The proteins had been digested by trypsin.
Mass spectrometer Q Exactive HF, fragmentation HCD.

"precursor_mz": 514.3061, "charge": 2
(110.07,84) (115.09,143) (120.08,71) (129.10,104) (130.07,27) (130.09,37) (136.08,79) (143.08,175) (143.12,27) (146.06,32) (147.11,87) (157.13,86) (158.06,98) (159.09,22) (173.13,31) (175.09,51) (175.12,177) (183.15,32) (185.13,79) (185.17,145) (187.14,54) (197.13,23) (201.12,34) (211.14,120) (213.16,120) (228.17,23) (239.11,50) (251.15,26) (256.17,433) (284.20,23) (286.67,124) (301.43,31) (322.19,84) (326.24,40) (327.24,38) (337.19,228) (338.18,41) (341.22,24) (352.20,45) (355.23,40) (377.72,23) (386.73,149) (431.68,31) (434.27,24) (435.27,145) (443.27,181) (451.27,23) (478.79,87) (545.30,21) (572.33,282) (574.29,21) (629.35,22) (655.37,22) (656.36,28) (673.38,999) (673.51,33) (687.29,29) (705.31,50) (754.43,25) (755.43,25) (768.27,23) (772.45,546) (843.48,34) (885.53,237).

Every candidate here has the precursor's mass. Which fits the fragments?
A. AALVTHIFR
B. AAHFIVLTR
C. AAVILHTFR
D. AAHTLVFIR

A
b and y ions matched: 15 for A, 5 for B, 9 for C and 6 for D.

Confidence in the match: very high
Peak labels: 110.07: Imm-H; 115.09: a2; 120.08: Imm-F; 143.08: b2; 157.13: int(AL-CO); 173.13: int(VT-CO); 175.12: y1; 185.13: int(AL); 185.17: int(LV-CO); 201.12: int(VT); 213.16: int(LV); 228.17: a3; 239.11: int(TH); 251.15: int(HI); 256.17: b3; 284.20: int(ALV); 286.67: y4^2; 322.19: y2; 327.24: a4; 337.19: y5^2; 338.18: int(VTH); 352.20: int(THI); 355.23: b4; 377.72: y6-H2O^2; 386.73: y6^2; 434.27: y7-H2O^2; 435.27: y3; 443.27: y7^2; 451.27: int(LVTH); 478.79: y8^2; 572.33: y4; 655.37: y5-H2O; 656.36: y5-NH3; 673.38: y5; 754.43: y6-H2O; 772.45: y6; 885.53: y7